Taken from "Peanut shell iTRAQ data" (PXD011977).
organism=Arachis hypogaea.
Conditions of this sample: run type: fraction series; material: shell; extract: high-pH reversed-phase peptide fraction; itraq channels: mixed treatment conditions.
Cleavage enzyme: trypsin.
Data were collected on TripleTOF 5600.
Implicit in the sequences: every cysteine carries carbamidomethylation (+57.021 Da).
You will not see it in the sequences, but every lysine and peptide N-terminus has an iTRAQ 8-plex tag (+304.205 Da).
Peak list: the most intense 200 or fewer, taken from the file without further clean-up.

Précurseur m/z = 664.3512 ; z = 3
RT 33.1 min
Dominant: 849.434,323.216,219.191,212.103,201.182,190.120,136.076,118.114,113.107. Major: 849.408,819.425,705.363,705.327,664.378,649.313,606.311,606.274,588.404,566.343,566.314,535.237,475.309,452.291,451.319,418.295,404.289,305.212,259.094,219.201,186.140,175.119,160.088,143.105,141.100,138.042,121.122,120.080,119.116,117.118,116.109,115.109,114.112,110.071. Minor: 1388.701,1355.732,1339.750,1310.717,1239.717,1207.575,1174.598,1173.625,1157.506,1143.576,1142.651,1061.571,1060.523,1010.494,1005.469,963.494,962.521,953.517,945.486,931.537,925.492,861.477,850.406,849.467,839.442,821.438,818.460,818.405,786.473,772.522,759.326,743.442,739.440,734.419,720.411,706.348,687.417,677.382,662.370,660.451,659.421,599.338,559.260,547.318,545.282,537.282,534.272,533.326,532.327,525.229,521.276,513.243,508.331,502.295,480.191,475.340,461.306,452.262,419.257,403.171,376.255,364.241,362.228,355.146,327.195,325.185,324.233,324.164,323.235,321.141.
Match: FNPGEPNLLVASASDR 0.90
Error: -5.5 ppm; Backbone bonds with an ion: 9 of 15; Neutral mass: 1990.032 Da; Order not shown by the fragments: F1-N2, P3-G4, P6-N7, S12-D15
Fragment assignments:
849.434 b5
118.114 tag reporter
113.107 tag reporter
115.109 tag reporter
705.363 y7
116.109 tag reporter
117.118 tag reporter
119.116 tag reporter
566.314 b2
114.112 tag reporter
121.122 tag reporter
175.119 y1
305.212 intact tag
606.274 y6
535.237 y5
1173.625 b8
821.438 a5
1060.523 b7
720.411 b4
931.537 y9